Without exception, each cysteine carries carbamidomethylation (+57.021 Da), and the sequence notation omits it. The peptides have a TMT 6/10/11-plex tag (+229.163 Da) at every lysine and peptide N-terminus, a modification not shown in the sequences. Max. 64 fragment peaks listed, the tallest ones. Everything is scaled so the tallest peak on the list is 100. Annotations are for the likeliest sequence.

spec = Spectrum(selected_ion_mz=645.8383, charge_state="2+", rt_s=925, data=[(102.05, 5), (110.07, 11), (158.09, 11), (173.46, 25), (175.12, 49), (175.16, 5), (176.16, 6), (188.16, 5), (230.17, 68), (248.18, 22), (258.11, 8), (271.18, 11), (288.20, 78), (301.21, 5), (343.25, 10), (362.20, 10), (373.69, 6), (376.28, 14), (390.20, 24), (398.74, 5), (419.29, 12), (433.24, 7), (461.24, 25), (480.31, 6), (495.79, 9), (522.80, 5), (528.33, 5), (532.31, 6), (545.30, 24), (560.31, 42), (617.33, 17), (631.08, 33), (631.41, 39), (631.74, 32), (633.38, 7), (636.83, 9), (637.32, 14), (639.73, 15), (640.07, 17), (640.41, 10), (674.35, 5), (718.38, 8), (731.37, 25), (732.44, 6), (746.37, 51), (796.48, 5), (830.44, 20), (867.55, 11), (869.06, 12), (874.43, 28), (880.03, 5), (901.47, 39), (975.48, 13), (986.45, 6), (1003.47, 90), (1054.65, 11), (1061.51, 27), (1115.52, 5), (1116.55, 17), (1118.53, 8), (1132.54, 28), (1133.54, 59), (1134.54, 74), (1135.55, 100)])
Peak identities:
y1 175.12
y2 288.20
y4 545.30
y5 674.35
y6 731.37
y7 830.44
y8 901.47
b1 390.20
b2 461.24
b3 560.31
b4 617.33
b5 746.37
b6 874.43
b7 1003.47
b8 1116.55
y1-NH3 158.09
y2-NH3 271.18
b7-NH3 986.45
a1 362.20
a2 433.24
a3 532.31
a5 718.38
a7 975.48
precursor-H2O++ 636.83
precursor-NH3++ 637.32
int. EQ 258.11
E immonium 102.05
intact tag 230.17
Rank 1: CAVGEQELR
Est. probability: 99%
Mods: only the fixed ones
Molecular formula: C50[13C]4H92N15[15N]O18S
Precursor mass error: +1.5 ppm
Share of listed intensity explained: 52%
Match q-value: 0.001
Source protein: Lactotransferrin (LTF, P02788)

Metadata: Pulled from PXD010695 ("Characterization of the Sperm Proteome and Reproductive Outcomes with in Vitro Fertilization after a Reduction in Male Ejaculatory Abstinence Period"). This sample is of Homo sapiens origin. Recorded for this sample: material: sperm from semen; clinical group: normal. Proteins were cut into peptides with trypsin. Instrument: Orbitrap Fusion; fragmentation: HCD.